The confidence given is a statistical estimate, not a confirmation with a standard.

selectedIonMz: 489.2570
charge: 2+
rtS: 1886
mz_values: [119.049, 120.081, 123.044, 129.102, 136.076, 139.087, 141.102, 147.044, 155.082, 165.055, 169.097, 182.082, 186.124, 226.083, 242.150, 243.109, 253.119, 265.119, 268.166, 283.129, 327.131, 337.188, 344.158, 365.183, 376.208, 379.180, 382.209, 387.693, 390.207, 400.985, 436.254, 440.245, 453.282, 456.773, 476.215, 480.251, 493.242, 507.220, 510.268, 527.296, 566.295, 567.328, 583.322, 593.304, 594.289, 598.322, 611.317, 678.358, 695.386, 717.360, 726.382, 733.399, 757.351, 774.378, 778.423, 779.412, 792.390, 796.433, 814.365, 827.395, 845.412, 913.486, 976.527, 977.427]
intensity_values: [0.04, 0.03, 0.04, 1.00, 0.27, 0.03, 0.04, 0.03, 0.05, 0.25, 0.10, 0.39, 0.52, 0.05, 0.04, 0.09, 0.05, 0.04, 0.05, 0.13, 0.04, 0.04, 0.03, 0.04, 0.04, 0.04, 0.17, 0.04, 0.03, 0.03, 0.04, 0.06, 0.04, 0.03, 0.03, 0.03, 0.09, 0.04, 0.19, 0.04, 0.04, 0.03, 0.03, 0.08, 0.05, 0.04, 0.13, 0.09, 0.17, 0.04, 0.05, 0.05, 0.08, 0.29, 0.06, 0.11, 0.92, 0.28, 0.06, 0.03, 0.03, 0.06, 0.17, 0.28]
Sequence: GKPGINQTY 0.99
Mods: none | Elemental formula: C43H68N12O14 | Calculated mass: 976.4978 Da | Error: +1.7 ppm | Intensity explained: 57% | Backbone bonds with an ion: 5 of 8 | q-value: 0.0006 | Taxon: Homo sapiens | Observed mass: 976.499 Da | Residues the ladder does not order: G1-K2, P3-I5
Identified fragments: y7 (792.390) | b2 (186.124) | y1 (182.082) | y7-18 (774.378) | b8 (796.433) | immonium Y (136.076) | PGINQ internal (510.268) | PGIN internal (382.209) | b7 (695.386) | y2 (283.129) | PGINQT internal (611.317) | b8-17 (779.412) | b2-17 (169.097) | NQ internal (243.109) | b7-17 (678.358) | b8-18 (778.423) | PG internal (155.082) | PGI internal (268.166) | b5-17 (436.254) | b5 (453.282) | y4-18 (507.220) | y2-18 (265.119) | b6 (567.328) | b8-17^2 (390.207) | precursor-18^2 (480.251) | NQT internal (344.158)

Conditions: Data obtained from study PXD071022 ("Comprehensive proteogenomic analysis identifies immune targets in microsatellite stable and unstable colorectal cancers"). The material is from Homo sapiens. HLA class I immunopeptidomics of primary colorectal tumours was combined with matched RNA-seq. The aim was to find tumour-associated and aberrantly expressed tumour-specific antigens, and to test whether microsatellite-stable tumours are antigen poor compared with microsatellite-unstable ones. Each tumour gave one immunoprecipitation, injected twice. Conditions of this sample: material: primary tumor tissue (colon); clinical group: colorectal adenocarcinoma; extract: HLA class I peptides (W6/32 immunoprecipitation). Proteolytic digestion was not part of the sample preparation. The spectra were recorded on Orbitrap Ascend.